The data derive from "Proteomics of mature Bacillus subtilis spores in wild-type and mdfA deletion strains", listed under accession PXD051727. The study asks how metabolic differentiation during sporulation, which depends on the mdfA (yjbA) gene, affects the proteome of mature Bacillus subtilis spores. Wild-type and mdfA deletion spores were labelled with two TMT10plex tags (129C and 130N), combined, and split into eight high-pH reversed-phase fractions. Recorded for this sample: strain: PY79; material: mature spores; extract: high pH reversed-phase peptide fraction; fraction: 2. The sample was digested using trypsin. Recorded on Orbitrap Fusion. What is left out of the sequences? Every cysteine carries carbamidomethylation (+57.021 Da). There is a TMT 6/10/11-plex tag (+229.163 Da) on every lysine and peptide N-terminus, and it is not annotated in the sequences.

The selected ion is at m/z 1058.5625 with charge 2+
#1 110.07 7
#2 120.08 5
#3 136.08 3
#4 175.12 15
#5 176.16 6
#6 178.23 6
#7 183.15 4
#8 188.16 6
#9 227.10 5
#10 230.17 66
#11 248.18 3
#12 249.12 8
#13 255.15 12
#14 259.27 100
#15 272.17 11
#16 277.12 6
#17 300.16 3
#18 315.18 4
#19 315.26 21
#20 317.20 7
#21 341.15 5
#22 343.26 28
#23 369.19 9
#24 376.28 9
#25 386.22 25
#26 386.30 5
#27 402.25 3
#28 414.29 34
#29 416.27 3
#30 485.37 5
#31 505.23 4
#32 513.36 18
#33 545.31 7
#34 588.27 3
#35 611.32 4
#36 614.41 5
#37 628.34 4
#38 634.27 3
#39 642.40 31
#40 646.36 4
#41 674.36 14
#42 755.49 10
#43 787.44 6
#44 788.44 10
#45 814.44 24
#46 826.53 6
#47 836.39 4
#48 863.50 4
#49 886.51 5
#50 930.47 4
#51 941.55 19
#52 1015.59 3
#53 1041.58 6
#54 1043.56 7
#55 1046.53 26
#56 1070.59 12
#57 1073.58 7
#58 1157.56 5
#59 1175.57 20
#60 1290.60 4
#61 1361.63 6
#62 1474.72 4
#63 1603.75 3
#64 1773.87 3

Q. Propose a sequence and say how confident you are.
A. IAVELADEPIFTSDNPR
Estimated probability: 0.99
Alternative assignments: none

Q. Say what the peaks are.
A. {"y1 +R": 175.12, "y2 +P": 272.17, "y3 +N": 386.22, "y5 +SD": 588.27, "y7 +FT": 836.39, "y9 +PI": 1046.53, "y10 +E": 1175.57, "y11 +D": 1290.60, "y12 +A": 1361.63, "y13 +L": 1474.72, "y14 +E": 1603.75, "y16 +AV": 1773.87, "b1 +I": 343.26, "b2 +A": 414.29, "b3 +V": 513.36, "b4 +E": 642.40, "b5 +L": 755.49, "b6 +A": 826.53, "b7 +D": 941.55, "b8 +E": 1070.59, "y2-NH3": 255.15, "y3-NH3": 369.19, "y10-H2O": 1157.56, "a1": 315.26, "a2": 386.30, "a3": 485.37, "a4": 614.41, "EP internal": 227.10, "FT internal": 249.12, "AVE internal": 300.16, "imm F": 120.08, "intact tag": 230.17}

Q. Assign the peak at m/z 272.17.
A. The peak at m/z 272.17 is the ion y2, which here means the last 2 residues (PR), charge 1+.

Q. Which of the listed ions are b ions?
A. b1, b2, b3, b4, b5, b6, b7 and b8.

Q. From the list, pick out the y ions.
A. y1, y2, y3, y5, y7, y9, y10, y11, y12, y13, y14 and y16.